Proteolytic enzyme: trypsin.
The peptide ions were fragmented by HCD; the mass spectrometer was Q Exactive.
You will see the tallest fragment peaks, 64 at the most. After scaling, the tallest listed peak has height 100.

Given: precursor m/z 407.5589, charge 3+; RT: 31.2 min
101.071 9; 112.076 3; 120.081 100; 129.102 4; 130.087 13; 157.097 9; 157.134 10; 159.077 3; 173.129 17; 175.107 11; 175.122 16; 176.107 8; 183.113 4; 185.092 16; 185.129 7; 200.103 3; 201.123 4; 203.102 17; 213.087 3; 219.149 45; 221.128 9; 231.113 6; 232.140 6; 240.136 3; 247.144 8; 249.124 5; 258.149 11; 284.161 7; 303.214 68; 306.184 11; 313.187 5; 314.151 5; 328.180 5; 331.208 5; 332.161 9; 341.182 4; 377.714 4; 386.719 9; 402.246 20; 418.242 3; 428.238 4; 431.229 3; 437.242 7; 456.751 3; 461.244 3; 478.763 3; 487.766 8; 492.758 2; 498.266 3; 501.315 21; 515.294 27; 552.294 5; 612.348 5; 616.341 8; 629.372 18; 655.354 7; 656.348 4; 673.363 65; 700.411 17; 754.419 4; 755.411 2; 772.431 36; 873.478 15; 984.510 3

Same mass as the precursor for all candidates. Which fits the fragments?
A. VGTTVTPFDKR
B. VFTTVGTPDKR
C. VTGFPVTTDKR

VFTTVGTPDKR, choice B.

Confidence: secure
Labelled peaks: y2 = 303.21 | y3 = 418.24 | y4 = 515.29 | y4++ = 258.15 | y5 = 616.34 | y6 = 673.36 | y7 = 772.43 | y7++ = 386.72 | y8 = 873.48 | y8++ = 437.24 | y9++ = 487.77 | b2 = 247.14 | y4-NH3 = 498.27 | y6-H2O = 655.35 | y6-H2O++ = 328.18 | y7-H2O = 754.42 | y7-NH3 = 755.41 | y7-H2O++ = 377.71 | y8-H2O++ = 428.24 | y9-H2O++ = 478.76 | y10-H2O++ = 552.29 | b4-H2O = 431.23 | a2 = 219.15 | internal VG-CO = 129.10 | internal VG = 157.10 | internal GT = 159.08 | internal TV-CO = 173.13 | internal TT-CO = 175.11 | internal TV-H2O = 183.11 | internal PD-CO = 185.09 | internal TV = 201.12 | internal TT = 203.10 | internal PD = 213.09 | internal FT-CO = 221.13 | internal FT-H2O = 231.11 | internal FT = 249.12 | internal PDK = 341.18 | F immonium = 120.08